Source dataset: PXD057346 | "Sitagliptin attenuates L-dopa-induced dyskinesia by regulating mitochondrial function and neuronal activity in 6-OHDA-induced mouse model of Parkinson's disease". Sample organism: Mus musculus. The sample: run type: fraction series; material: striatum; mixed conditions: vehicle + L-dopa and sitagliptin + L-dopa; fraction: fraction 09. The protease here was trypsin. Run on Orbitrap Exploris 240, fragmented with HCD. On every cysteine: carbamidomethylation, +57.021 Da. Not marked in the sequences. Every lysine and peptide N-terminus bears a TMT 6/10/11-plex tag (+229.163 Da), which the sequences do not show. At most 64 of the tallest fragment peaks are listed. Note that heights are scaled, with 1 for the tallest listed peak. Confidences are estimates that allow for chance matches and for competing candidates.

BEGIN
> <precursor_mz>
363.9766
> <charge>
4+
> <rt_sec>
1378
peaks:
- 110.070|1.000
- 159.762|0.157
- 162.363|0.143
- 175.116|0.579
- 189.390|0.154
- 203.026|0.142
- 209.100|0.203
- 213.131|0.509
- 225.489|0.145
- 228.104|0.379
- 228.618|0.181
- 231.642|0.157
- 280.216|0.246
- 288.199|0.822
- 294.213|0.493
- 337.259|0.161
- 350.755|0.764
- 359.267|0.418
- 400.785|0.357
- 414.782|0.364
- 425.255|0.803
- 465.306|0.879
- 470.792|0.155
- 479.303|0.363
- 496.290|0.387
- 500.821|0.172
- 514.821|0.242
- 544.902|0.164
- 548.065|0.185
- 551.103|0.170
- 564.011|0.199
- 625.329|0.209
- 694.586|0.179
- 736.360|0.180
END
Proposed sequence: KLQEAHLR (very strong)
PTMs: only the fixed ones; Matched intensity: 61%; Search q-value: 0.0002; Protein: Sodium-dependent proline transporter (Slc6a7, Q6PGE7); Species: Mus musculus; Neutral mass: 1451.877 Da; Stretches of unproven order: none
Assigned peaks: imm(H) (110.070), y1 (175.116), int(AH) (209.100), y3^2 (213.131), y2 (288.199), b1^2 (294.213), b2^2 (350.755), b3^2 (414.782), y3 (425.255), b4-17^2 (470.792), b4^2 (479.303), y4 (496.290), b5^2 (514.821), y5 (625.329), y6-17 (736.360)